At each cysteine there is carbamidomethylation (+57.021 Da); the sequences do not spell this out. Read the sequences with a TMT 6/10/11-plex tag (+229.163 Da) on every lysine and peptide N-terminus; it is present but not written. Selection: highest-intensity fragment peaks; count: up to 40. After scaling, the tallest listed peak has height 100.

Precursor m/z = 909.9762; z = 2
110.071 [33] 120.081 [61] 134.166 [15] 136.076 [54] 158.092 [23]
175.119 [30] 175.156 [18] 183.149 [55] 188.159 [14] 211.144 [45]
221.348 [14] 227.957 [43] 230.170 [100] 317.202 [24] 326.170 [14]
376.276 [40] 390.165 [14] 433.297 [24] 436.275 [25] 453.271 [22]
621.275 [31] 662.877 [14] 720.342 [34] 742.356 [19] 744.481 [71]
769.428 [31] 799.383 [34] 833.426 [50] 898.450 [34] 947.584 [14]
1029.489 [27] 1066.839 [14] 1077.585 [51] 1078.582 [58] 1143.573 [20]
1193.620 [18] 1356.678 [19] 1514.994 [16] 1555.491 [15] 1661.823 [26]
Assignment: SFYDGVMLVGAFAGR
Reliability: 90%
Elemental formula: C81[13C]4H128N19[15N]O22S; Share of listed intensity explained: 43%; Bonds covered: 6 of 14; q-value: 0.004; Observed mass: 1817.938 Da
Labelled peaks:
110.071 [33] [?] 120.081 [61] [imm. F] 134.166 [15] [?] 136.076 [54] [imm. Y] 158.092 [23] [y1-17]
175.119 [30] [y1] 175.156 [18] [?] 183.149 [55] [?] 188.159 [14] [?] 211.144 [45] [?]
221.348 [14] [?] 227.957 [43] [?] 230.170 [100] [whole tag] 317.202 [24] [b1] 326.170 [14] [?]
376.276 [40] [?] 390.165 [14] [?] 433.297 [24] [?] 436.275 [25] [a2] 453.271 [22] [?]
621.275 [31] [?] 662.877 [14] [?] 720.342 [34] [?] 742.356 [19] [b4] 744.481 [71] [?]
769.428 [31] [?] 799.383 [34] [b5] 833.426 [50] [?] 898.450 [34] [b6] 947.584 [14] [?]
1029.489 [27] [b7] 1066.839 [14] [?] 1077.585 [51] [y11] 1078.582 [58] [y11 iso1] 1143.573 [20] [?]
1193.620 [18] [?] 1356.678 [19] [?] 1514.994 [16] [?] 1555.491 [15] [?] 1661.823 [26] [?]

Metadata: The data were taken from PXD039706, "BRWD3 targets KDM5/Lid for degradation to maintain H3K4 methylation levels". Organism(s): Drosophila melanogaster. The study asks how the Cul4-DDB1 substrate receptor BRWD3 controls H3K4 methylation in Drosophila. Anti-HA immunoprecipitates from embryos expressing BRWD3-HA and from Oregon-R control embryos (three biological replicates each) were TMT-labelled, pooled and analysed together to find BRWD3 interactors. Sample details: material: embryos; time: 18-24 h after egg laying; extract: anti-HA immunoprecipitation; mixed conditions: BRWD3-HA IP and Oregon-R control IP, 3 replicates each. Proteolysis was carried out with trypsin. These are HCD spectra acquired on Orbitrap Fusion.